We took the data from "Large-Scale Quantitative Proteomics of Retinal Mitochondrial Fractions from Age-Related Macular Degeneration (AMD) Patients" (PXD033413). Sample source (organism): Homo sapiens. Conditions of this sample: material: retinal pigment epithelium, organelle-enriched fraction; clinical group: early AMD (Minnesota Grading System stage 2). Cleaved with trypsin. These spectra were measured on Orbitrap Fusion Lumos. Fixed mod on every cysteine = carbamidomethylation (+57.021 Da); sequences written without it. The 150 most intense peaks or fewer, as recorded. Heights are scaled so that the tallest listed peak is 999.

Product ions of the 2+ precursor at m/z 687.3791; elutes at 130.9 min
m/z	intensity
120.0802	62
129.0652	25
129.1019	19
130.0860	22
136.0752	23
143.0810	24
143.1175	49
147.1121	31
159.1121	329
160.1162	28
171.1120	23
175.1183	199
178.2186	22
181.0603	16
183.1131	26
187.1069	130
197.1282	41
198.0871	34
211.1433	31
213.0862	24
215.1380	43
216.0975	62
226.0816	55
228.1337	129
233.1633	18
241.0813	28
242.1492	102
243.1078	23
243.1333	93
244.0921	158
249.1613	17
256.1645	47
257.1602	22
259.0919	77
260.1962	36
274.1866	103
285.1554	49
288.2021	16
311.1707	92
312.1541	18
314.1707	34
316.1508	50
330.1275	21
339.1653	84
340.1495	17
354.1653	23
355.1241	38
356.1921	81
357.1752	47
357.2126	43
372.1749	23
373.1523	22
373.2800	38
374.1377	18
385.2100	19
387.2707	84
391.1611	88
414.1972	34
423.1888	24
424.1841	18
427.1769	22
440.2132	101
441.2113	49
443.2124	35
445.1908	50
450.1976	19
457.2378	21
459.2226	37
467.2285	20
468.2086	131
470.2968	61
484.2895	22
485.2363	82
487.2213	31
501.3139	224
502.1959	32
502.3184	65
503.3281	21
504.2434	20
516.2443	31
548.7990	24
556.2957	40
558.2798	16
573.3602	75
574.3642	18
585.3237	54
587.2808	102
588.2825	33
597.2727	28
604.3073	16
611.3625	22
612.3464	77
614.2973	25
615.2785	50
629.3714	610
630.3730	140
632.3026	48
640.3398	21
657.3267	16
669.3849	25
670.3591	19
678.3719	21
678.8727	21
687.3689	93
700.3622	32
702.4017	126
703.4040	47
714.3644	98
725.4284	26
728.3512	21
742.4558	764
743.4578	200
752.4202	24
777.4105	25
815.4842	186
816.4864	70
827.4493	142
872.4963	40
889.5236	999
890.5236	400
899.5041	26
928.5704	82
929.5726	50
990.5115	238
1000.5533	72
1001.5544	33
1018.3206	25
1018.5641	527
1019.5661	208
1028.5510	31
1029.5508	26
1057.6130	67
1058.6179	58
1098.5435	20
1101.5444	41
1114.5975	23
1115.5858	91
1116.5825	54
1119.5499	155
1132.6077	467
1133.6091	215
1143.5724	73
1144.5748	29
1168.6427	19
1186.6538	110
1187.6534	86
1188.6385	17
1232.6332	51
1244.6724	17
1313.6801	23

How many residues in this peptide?
Length: 12 residues.

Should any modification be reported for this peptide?
Nope.

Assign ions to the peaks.
175.12 = y1 +R | 274.19 = y2 +V | 387.27 = y3 +L | 501.31 = y4 +N | 629.37 = y5 +Q | 742.46 = y6 +I | 889.52 = y7 +F | 1018.56 = y8 +E | 1132.61 = y9 +N | 129.07 = b2 +AG | 242.15 = b3 +L | 356.19 = b4 +N | 485.24 = b5 +E | 632.30 = b6 +F | 257.16 = y2-NH3 | 484.29 = y4-NH3 | 612.35 = y5-NH3 | 725.43 = y6-NH3 | 872.50 = y7-NH3 | 1000.55 = y8-H2O | 1114.60 = y9-H2O | 1115.59 = y9-NH3 | 339.17 = b4-NH3 | 467.23 = b5-H2O | 468.21 = b5-NH3 | 614.30 = b6-H2O | 615.28 = b6-NH3 | 457.24 = a5 | 604.31 = a6 | 678.37 = p-H2O++ | 143.12 = internal GL-CO | 171.11 = internal GL | 216.10 = internal NE-CO | 226.08 = internal NE-H2O | 228.13 = internal LN | 243.11 = internal QN | 244.09 = internal NE | 285.16 = internal GLN | 357.18 = internal LNE | 373.15 = internal NEF-H2O | 391.16 = internal NEF | 414.20 = internal GLNE | 504.24 = internal LNEF | 120.08 = F immonium | 502.32 = y4 13C | 630.37 = y5 13C | 678.87 = p-H2O++ 13C | 743.46 = y6 13C | 890.52 = y7 13C | 1001.55 = y8-H2O 13C | 1019.57 = y8 13C | 1116.58 = y9-NH3 13C | 1133.61 = y9 13C

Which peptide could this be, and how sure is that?
AGLNEFIQNLVR
P(correct): 0.99
Probable second peptide in the scan: SVEELLEAELLK [z=2] - 147.11 = y1 | 187.11 = b2 | 260.20 = y2 | 316.15 = b3 | 373.28 = y3 | 445.19 = b4 | 558.28 = b5 | 573.36 = y5 | 702.40 = y6 | 815.48 = y7 | 928.57 = y8 | 1057.61 = y9 | 1186.65 = y10